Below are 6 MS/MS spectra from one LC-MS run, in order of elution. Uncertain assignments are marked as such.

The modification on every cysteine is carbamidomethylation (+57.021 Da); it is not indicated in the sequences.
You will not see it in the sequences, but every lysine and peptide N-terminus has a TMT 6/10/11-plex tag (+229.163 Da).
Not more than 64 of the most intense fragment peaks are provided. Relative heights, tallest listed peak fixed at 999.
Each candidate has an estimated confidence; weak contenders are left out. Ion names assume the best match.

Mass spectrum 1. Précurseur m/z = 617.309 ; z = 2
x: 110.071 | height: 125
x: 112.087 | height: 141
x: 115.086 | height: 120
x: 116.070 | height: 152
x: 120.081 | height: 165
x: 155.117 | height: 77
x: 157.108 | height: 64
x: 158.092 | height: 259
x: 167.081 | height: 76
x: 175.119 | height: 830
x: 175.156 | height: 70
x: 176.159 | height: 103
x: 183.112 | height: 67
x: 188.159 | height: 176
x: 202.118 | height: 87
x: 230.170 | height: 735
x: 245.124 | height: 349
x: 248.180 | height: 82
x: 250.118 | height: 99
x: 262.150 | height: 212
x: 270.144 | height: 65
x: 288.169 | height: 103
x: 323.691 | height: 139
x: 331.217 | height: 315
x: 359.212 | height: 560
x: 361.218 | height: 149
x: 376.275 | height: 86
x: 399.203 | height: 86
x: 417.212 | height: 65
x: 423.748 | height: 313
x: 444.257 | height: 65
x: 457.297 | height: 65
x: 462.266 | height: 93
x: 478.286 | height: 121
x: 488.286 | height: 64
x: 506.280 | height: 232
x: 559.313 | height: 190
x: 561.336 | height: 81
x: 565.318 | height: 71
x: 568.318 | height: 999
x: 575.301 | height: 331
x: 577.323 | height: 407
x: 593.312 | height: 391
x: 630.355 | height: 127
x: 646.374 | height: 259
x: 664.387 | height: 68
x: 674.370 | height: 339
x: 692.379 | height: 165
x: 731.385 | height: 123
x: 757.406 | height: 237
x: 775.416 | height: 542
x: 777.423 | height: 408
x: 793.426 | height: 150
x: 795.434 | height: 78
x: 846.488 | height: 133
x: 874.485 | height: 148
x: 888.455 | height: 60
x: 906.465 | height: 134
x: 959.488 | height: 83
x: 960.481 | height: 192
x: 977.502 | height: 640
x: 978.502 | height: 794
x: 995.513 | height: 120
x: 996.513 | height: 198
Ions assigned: 175.12 [y1 +R], 262.15 [y2 +S], 361.22 [y3 +V], 359.21 [b1 +E], 506.28 [b2 +F], 593.31 [b3 +S], 692.38 [b4 +V], 157.11 [y1-H2O], 158.09 [y1-NH3], 245.12 [y2-NH3], 444.26 [y4-H3PO4], 630.36 [y6-H3PO4], 777.42 [y7-H3PO4], 575.30 [b3-H2O], 674.37 [b4-H2O], 775.42 [b5-H3PO4], 874.49 [b6-H3PO4], 331.22 [a1], 478.29 [a2], 565.32 [a3], 664.39 [a4], 568.32 [parent-H3PO4++], 112.09 [immonium R-NH3], 120.08 [immonium F], 230.17 [tag ion]
Best hit: EFSVT[Phospho]VSR - 85%; alternatively EFS[Phospho]VTVSR - 15%
Precursor neutral mass: 1232.603 Da

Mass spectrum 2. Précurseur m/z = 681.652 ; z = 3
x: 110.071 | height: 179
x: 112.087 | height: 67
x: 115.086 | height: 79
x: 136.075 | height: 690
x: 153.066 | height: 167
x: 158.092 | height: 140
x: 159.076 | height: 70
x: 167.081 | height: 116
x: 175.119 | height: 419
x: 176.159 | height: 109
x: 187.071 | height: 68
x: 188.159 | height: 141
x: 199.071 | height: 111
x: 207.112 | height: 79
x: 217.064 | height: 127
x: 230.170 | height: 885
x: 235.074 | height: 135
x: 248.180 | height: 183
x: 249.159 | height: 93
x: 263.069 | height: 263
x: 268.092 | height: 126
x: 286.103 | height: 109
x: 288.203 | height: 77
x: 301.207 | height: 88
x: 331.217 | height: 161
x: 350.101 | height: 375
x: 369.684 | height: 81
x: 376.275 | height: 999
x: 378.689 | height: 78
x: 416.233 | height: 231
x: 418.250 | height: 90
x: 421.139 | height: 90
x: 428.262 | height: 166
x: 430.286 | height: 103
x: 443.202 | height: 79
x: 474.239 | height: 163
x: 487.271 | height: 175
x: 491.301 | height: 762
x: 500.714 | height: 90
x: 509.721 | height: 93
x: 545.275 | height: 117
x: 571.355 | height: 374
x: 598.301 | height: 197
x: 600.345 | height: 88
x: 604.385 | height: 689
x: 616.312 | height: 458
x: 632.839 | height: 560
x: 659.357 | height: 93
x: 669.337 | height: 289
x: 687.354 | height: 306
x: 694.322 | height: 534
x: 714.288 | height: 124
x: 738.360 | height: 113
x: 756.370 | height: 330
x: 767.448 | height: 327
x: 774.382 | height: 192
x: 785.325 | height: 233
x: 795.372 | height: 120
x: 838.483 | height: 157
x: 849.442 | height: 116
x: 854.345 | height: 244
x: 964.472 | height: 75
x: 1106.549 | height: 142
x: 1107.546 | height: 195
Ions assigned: 376.28 [y1 +K], 491.30 [y2 +D], 604.39 [y3 +L], 767.45 [y4 +Y], 838.48 [y5 +A], 331.22 [b1 +T], 418.25 [b2 +S], 714.29 [b4 +S[Phospho]E], 785.33 [b5 +A], 487.27 [b3-H3PO4], 616.31 [b4-H3PO4], 687.35 [b5-H3PO4], 774.38 [b6-H3PO4], 854.35 [b6-H2O], 350.10 [int. SM[Oxidation]D], 421.14 [int. ASM[Oxidation]D], 136.08 [immonium Y], 230.17 [tag ion]
Best hit: TSS[Phospho]EASM[Oxidation]DAAYLDK - 95%; alternatively TS[Phospho]SEASM[Oxidation]DAAYLDK - 5%
Precursor neutral mass: 2041.934 Da

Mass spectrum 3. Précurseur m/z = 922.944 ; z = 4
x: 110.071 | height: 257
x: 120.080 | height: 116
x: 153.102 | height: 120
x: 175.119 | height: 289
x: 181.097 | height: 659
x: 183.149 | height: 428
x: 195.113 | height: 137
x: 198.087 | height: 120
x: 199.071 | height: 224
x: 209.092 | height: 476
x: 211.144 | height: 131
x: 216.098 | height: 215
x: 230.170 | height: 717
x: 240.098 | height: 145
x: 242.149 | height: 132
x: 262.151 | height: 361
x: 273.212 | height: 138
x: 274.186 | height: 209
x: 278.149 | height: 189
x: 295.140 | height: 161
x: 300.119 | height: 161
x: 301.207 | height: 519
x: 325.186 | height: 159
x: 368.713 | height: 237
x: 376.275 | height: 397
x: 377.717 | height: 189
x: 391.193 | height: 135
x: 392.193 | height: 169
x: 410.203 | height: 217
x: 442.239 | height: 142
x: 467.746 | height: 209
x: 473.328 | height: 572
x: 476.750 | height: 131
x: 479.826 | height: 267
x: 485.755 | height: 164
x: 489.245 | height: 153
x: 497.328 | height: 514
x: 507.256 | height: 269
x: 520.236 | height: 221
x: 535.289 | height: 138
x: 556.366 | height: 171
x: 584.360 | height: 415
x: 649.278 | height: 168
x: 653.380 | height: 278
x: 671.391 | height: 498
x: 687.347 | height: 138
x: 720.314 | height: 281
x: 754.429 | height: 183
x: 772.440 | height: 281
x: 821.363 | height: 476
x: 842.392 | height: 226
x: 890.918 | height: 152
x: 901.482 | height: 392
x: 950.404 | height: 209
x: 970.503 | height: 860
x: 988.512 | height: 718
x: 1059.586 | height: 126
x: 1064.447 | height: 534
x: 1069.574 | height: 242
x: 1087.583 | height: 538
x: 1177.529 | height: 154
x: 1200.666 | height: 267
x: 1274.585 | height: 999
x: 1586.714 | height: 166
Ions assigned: 175.12 [y1 +R], 262.15 [y2 +S], 391.19 [y3 +E], 520.24 [y4 +E], 649.28 [y5 +E], 720.31 [y6 +A], 821.36 [y7 +T], 950.40 [y8 +E], 1064.45 [y9 +N], 1177.53 [y10 +L], 1274.59 [y11 +P], 1586.71 [y14 +PSQ], 842.39 [y15++ +P], 890.92 [y16++ +P], 301.21 [b1 +A], 497.33 [b3 +PV], 584.36 [b4 +S], 671.39 [b5 +S], 772.44 [b6 +T], 901.48 [b7 +E], 988.51 [b8 +S], 1087.58 [b9 +V], 1200.67 [b10 +I], 653.38 [b5-H2O], 754.43 [b6-H2O], 970.50 [b8-H2O], 1069.57 [b9-H2O], 273.21 [a1], 556.37 [a4], 1059.59 [a9], 183.15 [int. PL-CO], 195.11 [int. PP], 198.09 [int. QS-H2O], 211.14 [int. PL], 216.10 [int. QS], 242.15 [int. IQ], 325.19 [int. PLN], 410.20 [int. PPSQ], 507.26 [int. PPPSQ], 230.17 [tag ion]
Best hit: APVSSTESVIQSNT[Phospho]PTPPPSQPLNETAEEESR - 45%; alternatively APVSSTESVIQSNTPT[Phospho]PPPSQPLNETAEEESR - 30%; alternatively APVSSTESVIQS[Phospho]NTPTPPPSQPLNETAEEESR - 20%
Precursor neutral mass: 3687.747 Da

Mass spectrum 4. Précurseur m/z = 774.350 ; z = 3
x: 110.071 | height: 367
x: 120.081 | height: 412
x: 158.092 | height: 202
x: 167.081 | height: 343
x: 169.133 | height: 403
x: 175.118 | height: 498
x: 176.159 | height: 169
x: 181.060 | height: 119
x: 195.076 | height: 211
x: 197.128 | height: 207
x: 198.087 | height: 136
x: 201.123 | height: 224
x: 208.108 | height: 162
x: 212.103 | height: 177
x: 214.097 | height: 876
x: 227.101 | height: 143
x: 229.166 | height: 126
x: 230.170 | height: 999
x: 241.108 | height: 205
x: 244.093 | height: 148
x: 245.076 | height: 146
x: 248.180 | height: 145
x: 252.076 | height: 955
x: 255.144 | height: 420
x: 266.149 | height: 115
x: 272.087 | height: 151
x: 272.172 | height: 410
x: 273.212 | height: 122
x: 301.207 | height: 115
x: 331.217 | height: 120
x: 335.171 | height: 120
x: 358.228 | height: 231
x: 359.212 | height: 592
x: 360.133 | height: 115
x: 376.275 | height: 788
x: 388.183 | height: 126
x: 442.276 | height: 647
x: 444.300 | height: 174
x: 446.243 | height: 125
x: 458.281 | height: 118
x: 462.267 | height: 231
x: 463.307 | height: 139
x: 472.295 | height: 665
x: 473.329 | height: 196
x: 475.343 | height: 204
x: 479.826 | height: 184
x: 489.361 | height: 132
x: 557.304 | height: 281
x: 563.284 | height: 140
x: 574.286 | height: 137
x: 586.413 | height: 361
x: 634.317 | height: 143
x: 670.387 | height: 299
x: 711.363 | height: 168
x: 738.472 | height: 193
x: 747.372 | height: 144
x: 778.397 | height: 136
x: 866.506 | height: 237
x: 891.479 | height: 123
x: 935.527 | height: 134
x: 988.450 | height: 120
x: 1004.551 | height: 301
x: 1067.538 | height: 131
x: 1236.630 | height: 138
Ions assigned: 175.12 [y1 +R], 272.17 [y2 +P], 442.28 [y4 +AV], 557.30 [y5 +D], 670.39 [y6 +L], 866.51 [y8 +PV], 301.21 [b1 +A], 358.23 [b2 +G], 158.09 [y1-NH3], 255.14 [y2-NH3], 935.53 [y9-H3PO4], 574.29 [b4-H2O], 273.21 [a1], 230.17 [tag ion]
Best hit: AGM[Oxidation]SS[Phospho]NQSISS[Phospho]PVLDAVPR - 40%; alternatively AGM[Oxidation]S[Phospho]SNQSISS[Phospho]PVLDAVPR - 40%
Precursor neutral mass: 2320.028 Da

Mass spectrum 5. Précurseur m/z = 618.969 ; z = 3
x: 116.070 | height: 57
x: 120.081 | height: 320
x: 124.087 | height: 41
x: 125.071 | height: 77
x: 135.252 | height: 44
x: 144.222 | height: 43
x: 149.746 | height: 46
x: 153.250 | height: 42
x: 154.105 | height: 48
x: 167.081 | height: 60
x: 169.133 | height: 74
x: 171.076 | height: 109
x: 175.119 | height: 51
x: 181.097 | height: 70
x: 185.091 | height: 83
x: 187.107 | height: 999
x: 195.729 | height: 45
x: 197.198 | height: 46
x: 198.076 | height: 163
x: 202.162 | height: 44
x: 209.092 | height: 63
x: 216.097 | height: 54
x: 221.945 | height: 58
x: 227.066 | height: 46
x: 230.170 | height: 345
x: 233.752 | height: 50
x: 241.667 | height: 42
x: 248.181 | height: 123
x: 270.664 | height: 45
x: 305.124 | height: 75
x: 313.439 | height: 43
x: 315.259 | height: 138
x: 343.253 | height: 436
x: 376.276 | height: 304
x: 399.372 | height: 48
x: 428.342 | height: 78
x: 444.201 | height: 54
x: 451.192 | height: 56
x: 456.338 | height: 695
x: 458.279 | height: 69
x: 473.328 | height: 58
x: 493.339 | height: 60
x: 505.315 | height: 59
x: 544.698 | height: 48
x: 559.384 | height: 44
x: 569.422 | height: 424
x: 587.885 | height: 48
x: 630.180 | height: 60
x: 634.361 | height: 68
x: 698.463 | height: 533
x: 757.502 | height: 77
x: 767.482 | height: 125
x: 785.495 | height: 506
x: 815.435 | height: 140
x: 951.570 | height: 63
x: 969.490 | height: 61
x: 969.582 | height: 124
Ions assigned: 187.11 [y2 +PA], 343.25 [b1 +L], 456.34 [b2 +I], 569.42 [b3 +I], 698.46 [b4 +E], 785.50 [b5 +S], 969.58 [b7 +PS], 767.48 [b5-H2O], 951.57 [b7-H2O], 315.26 [a1], 428.34 [a2], 757.50 [a5], 167.08 [int. SP-H2O], 185.09 [int. SP], 216.10 [int. NT], 230.17 [tag ion]
Best hit: LIIESPSNTSS[Phospho]TEPA - 30%; alternatively LIIESPSNTS[Phospho]STEPA - 25%; alternatively LIIESPSNT[Phospho]SSTEPA - 25%; alternatively LIIESPSNTSST[Phospho]EPA - 15%
Precursor neutral mass: 1853.885 Da

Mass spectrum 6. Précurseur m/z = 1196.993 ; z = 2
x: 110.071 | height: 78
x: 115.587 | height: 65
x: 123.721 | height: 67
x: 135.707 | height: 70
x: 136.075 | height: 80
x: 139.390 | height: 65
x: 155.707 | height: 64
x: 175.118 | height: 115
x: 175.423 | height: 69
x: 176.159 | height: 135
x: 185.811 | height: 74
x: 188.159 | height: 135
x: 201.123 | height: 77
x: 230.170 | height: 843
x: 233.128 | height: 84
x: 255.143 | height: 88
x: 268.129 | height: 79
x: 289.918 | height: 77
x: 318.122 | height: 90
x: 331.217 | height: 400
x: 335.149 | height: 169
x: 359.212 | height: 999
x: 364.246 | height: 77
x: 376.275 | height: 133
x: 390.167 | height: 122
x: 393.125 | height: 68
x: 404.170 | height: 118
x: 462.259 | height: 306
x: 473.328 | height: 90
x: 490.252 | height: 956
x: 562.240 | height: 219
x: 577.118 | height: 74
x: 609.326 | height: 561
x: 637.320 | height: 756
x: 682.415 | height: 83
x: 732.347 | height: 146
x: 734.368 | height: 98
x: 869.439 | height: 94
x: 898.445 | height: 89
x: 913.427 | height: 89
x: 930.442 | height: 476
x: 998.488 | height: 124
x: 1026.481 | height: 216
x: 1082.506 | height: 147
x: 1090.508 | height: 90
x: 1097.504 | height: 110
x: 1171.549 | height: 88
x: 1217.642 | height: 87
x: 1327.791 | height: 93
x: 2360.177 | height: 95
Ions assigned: 175.12 [y1 +R], 335.15 [y2 +C], 359.21 [b1 +E], 490.25 [b2 +M], 637.32 [b3 +F], 734.37 [b4 +P], 1026.48 [b6 +YE], 1097.50 [b7 +A], 318.12 [y2-NH3], 404.17 [y3-H3PO4], 562.24 [y5-H3PO4], 732.35 [y7-H3PO4], 930.44 [y9-H3PO4], 331.22 [a1], 462.26 [a2], 609.33 [a3], 998.49 [a6], 201.12 [int. IS], 390.17 [int. PYE], 136.08 [immonium Y], 230.17 [tag ion]
Best hit: EMFPYEAST[Phospho]PTGISAS[Phospho]CR - 70%; alternatively EMFPYEAS[Phospho]TPTGISAS[Phospho]CR - 25%
Precursor neutral mass: 2391.971 Da

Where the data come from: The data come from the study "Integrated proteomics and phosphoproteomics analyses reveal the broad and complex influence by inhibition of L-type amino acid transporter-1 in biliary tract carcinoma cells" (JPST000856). Taxonomy: Homo sapiens. Sample details: strain: KKU-100; material: biliary tract cancer cells; extract: IMAC phosphopeptide enrichment. Proteins were subjected to digestion with trypsin. The mass spectrometer used for acquisition was Q Exactive.